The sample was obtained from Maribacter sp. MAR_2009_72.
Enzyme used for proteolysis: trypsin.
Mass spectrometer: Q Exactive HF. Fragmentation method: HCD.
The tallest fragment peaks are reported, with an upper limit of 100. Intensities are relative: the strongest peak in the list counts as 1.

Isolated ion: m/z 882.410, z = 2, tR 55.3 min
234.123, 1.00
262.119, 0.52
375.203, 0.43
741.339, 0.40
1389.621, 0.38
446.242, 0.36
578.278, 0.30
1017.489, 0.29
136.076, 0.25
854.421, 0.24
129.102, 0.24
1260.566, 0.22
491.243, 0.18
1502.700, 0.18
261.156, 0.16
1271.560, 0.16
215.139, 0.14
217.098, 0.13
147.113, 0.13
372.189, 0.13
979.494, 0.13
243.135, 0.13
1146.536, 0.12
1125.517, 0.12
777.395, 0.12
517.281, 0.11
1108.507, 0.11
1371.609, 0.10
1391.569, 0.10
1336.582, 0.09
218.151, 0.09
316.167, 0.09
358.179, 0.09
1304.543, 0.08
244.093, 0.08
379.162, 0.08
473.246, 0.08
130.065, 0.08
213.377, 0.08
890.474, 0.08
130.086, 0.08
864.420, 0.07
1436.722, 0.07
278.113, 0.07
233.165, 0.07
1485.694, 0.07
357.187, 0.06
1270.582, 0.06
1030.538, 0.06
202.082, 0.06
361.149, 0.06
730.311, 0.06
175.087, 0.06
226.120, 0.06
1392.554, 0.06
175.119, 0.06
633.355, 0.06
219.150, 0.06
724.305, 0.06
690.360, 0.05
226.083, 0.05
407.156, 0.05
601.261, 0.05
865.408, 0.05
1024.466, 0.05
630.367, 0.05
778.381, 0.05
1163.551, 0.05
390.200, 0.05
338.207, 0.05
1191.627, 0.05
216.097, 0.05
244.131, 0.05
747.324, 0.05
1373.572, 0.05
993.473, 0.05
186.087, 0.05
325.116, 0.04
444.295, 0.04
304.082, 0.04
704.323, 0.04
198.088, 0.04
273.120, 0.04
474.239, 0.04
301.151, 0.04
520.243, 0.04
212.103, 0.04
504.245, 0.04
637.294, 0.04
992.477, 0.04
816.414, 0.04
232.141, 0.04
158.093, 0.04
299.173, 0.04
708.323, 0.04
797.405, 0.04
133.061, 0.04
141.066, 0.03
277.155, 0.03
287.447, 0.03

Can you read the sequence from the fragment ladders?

The precursor has m/z 882.410 and charge 2+, which gives a neutral mass of 1762.805 Da.

Start at 19.018 (water plus a proton) and follow the y series from the C-terminus:
y1 147.113: +128.095 = K
y2 261.156: +114.043 = N
y3 390.200: +129.044 = E
y4 491.243: +101.043 = T
y5 578.278: +87.035 = S
y6 741.339: +163.061 = Y
y7 854.421: +113.082 = L/I
y8 1017.489: +163.068 = Y
y9 1146.536: +129.047 = E
y10 1260.566: +114.030 = N
y11 1389.621: +129.055 = E
y12 1502.700: +113.079 = L/I
How far from the last y ion to MH+? 261.11 = perhaps F + N (order unknown)

The b ions, taken from the N-terminus, build up from a proton (1.007):
b2 262.119: +261.112 = perhaps F + N (order unknown)
b3 375.203: +113.084 = L/I
b4 504.245: +129.042 = E
b6 747.324: +243.079 = perhaps D + Q, or E + N (order unknown)

The steps fix [261.112 Da]LENEYLYSTENK, where a mass stands for residues that they leave open. L is written for L/I.

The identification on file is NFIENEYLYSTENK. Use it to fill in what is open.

- NF: calculated 261.111, observed 261.112
Its calculated mass is 1762.805 Da, and the precursor gives 1762.805.

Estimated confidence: 99%
Identified fragments: {"234.123": "a2", "262.119": "b2", "375.203": "b3", "741.339": "y6", "1389.621": "y11", "578.278": "y5", "1017.489": "y8", "136.076": "immonium Y", "854.421": "y7", "129.102": "y1-H2O", "1260.566": "y10", "491.243": "y4", "1502.700": "y12", "261.156": "y2", "215.139": "IE-CO internal", "147.113": "y1", "372.189": "y3-H2O", "243.135": "IE internal", "1146.536": "y9", "1371.609": "y11-H2O", "358.179": "b3-NH3", "244.093": "EN internal", "130.086": "y1-NH3", "1485.694": "y12-NH3", "357.187": "b3-H2O", "730.311": "b6-NH3", "724.305": "y6-NH3", "226.083": "EN-H2O internal", "407.156": "NEY internal", "601.261": "b5-NH3", "390.200": "y3", "216.097": "EN-CO internal", "244.131": "y2-NH3", "747.324": "b6", "520.243": "NEYL internal", "504.245": "b4", "277.155": "YL internal"}